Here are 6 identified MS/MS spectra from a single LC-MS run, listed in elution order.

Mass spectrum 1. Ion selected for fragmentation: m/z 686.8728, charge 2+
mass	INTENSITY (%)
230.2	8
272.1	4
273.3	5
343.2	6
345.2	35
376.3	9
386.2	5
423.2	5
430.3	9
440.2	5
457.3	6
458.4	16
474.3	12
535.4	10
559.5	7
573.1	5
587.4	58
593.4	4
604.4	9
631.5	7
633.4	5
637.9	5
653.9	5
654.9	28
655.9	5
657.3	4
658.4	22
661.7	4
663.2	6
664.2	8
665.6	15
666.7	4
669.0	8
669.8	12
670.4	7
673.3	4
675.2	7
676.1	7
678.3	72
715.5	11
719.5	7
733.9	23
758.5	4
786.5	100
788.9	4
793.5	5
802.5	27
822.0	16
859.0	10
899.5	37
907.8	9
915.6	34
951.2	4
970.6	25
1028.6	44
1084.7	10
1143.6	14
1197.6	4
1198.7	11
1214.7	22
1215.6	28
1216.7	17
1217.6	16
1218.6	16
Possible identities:
1) (+229.16)-DIEAQIANNR (confidence 99%)
Modified residues: a TMT 6/10/11-plex tag on the N-terminus
Elemental formula: C54[13C]4H98N17[15N]O20
Mass error: +0.1 ppm
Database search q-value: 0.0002
Ion assignments: 474.3 = y4, 715.5 = y6, 786.5 = y7, 915.6 = y8, 1028.6 = y9, 345.2 = b1, 458.4 = b2, 658.4 = b4, 899.5 = b6, 970.6 = b7, 1084.7 = b8, 1198.7 = b9, 272.1 = y2-NH3, 386.2 = y3-NH3, 457.3 = y4-NH3, 440.2 = b2-H2O, 430.3 = a2, 559.5 = a3, 758.5 = a5, 587.4 = y5 or b3, 678.3 = precursor-H2O++

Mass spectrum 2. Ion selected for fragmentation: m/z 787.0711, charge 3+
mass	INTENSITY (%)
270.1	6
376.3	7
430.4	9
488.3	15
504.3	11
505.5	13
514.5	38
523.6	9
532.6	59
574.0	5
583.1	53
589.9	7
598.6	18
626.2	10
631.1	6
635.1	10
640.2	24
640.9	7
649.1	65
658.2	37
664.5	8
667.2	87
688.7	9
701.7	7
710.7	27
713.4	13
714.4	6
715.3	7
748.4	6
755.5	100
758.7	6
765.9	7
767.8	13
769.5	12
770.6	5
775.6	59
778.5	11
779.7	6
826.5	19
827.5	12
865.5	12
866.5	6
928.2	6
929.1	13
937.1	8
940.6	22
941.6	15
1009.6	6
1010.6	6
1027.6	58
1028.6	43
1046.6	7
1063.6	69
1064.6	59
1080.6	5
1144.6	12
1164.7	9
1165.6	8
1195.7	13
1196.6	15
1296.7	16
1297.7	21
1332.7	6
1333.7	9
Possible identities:
1) (+229.16)-EEPGALNSPATPTSNC(+57.02)QK(+229.16) (confidence 99%)
Modified residues: a TMT 6/10/11-plex tag on the N-terminus, carbamidomethylation on C16 and a TMT 6/10/11-plex tag on K18
Elemental formula: C93[13C]8H165N25[15N]2O35S
Mass error: +1.0 ppm
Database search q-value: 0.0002
Ion assignments: 376.3 = y1, 504.3 = y2, 664.5 = y3, 778.5 = y4, 865.5 = y5, 1063.6 = y7, 532.6 = y7++, 1164.7 = y8, 583.1 = y8++, 1332.7 = y10, 667.2 = y10++, 710.7 = y11++, 767.8 = y12++, 488.3 = b2, 713.4 = b5, 826.5 = b6, 940.6 = b7, 1027.6 = b8, 514.5 = b8++, 1195.7 = b10, 598.6 = b10++, 1296.7 = b11, 649.1 = b11++, 1046.6 = y7-NH3, 1009.6 = b8-H2O, 1010.6 = b8-NH3, 640.2 = b11-H2O++, 714.4 = b5 13C, 779.7 = y4 13C, 827.5 = b6 13C, 866.5 = y5 13C, 941.6 = b7 13C, 1028.6 = b8 13C, 1064.6 = y7 13C, 1165.6 = y8 13C

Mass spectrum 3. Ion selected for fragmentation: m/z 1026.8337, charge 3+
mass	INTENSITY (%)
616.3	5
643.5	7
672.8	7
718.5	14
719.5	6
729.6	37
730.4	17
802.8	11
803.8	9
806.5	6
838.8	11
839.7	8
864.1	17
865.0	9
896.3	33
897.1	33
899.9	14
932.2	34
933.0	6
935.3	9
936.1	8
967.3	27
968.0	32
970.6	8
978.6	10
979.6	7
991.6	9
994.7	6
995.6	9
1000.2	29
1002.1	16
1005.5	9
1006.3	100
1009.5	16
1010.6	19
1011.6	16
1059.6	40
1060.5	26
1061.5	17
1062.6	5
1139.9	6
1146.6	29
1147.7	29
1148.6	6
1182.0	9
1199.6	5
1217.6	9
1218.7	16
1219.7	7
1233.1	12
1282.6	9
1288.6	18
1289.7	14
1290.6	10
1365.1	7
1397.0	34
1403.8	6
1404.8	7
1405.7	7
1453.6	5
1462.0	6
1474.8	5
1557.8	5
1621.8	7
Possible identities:
1) (+229.16)-MK(+229.16)PPAAC(+57.02)AGDM(+15.99)ADAASPC(+57.02)SVVNDLR (confidence 98%)
Modified residues: a TMT 6/10/11-plex tag on the N-terminus, a TMT 6/10/11-plex tag on K2, carbamidomethylation on C7, oxidation on M11 and carbamidomethylation on C18
Elemental formula: C121[13C]8H214N34[15N]2O42S4
Mass error: -0.5 ppm
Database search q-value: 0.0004
Ion assignments: 616.3 = y5, 1059.6 = y9, 1146.6 = y10, 1217.6 = y11, 1288.6 = y12, 1403.8 = y13, 1474.8 = y14, 1621.8 = y15, 897.1 = y17++, 718.5 = b2, 643.5 = b8++, 729.6 = b10++, 838.8 = b12++, 896.3 = b13++, 967.3 = b15++, 1010.6 = b16++, 1199.6 = y11-H2O, 719.5 = b2 13C, 1060.5 = y9 13C, 1289.7 = y12 13C

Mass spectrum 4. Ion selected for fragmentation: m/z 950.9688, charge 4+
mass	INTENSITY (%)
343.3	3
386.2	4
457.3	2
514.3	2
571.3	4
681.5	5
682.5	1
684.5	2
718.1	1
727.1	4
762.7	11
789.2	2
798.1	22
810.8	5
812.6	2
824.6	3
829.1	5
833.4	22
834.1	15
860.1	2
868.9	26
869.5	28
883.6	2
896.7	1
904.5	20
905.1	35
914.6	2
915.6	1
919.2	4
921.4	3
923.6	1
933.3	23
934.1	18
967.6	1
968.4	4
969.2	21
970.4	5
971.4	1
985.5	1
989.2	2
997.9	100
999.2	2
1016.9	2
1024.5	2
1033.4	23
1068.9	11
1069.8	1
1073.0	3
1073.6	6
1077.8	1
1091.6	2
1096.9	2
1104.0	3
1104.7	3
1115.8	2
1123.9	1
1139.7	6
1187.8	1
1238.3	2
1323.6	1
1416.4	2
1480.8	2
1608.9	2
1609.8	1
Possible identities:
1) (+229.16)-IGPPSPGDDEEEAAAAAGAPAAAGATGDLASAQLGGAPNR (confidence 90%)
Modified residues: a TMT 6/10/11-plex tag on the N-terminus
Elemental formula: C156[13C]4H255N46[15N]O60
Mass error: +0.2 ppm
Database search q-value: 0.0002
Ion assignments: 386.2 = y3, 457.3 = y4, 571.3 = y6, 812.6 = y8, 883.6 = y9, 969.2 = y22++, 997.9 = y23++, 1033.4 = y24++, 1068.9 = y25++, 1104.0 = y26++, 1139.7 = y27++, 343.3 = b1, 681.5 = b5, 762.7 = b13++, 798.1 = b14++, 833.4 = b15++, 868.9 = b16++, 904.5 = b17++, 1238.3 = b26++, 1608.9 = y18-H2O, 933.3 = y21++ or b18++, 682.5 = b5 13C, 1609.8 = y18-H2O 13C

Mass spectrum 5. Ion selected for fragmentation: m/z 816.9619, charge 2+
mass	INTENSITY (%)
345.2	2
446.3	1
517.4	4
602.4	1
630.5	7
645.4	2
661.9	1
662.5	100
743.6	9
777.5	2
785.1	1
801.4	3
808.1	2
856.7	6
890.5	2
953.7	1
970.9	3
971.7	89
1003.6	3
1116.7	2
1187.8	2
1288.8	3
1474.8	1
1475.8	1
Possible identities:
1) (+229.16)-DTALLLDPNIYR (confidence 99%)
Modified residues: a TMT 6/10/11-plex tag on the N-terminus
Elemental formula: C71[13C]4H122N17[15N]O22
Mass error: +0.4 ppm
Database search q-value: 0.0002
Ion assignments: 662.5 = y5, 777.5 = y6, 890.5 = y7, 1003.6 = y8, 1116.7 = y9, 1187.8 = y10, 1288.8 = y11, 446.3 = b2, 517.4 = b3, 630.5 = b4, 743.6 = b5, 856.7 = b6, 971.7 = b7, 645.4 = y5-NH3, 953.7 = b7-H2O, 602.4 = a4

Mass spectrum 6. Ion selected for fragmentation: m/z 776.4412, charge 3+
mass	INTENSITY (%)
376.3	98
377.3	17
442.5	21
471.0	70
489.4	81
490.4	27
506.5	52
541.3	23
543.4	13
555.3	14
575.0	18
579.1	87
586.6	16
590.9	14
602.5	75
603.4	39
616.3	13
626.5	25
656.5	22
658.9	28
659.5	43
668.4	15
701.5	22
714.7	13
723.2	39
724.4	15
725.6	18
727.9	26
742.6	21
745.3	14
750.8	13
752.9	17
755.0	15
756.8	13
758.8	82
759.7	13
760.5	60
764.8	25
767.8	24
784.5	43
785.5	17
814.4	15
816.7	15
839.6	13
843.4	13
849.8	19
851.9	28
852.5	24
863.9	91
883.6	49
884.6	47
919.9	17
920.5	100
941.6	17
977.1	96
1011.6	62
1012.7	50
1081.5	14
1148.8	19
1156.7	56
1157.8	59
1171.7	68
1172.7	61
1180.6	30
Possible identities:
1) (+229.16)-IEALQVGAC(+57.02)PDQDVLLK(+229.16) (confidence 99%)
Modified residues: a TMT 6/10/11-plex tag on the N-terminus, carbamidomethylation on C9 and a TMT 6/10/11-plex tag on K17
Elemental formula: C97[13C]8H177N23[15N]2O31S
Mass error: +2.0 ppm
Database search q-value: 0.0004
Ion assignments: 376.3 = y1, 489.4 = y2, 602.5 = y3, 701.5 = y4, 816.7 = y5, 1156.7 = y8, 579.1 = y8++, 658.9 = y9++, 723.2 = y11++, 543.4 = b3, 656.5 = b4, 784.5 = b5, 883.6 = b6, 1011.6 = b8, 506.5 = b8++, 1171.7 = b9, 586.6 = b9++, 863.9 = b14++, 377.3 = y1 13C, 490.4 = y2 13C, 603.4 = y3 13C, 785.5 = b5 13C, 1012.7 = b8 13C, 1172.7 = b9 13C

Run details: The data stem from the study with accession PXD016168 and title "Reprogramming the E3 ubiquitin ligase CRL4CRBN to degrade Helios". Organism: Homo sapiens. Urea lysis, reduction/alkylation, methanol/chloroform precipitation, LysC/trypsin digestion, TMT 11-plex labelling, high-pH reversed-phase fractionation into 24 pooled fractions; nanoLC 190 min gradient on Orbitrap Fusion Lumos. The sample: run type: fraction series; strain: Jurkat; material: cells; health: T-cell acute lymphoblastic leukemia cell line; time: 4 hours; tmt channels: vehicle (DMSO) x3, ALV1 1 µM, ALV2 1 µM; fraction: 24. The peptides result from digestion with trypsin. Fragmentation by CID; spectra measured on Orbitrap Fusion Lumos. Expect fragment mass errors of up to 0.5 m/z.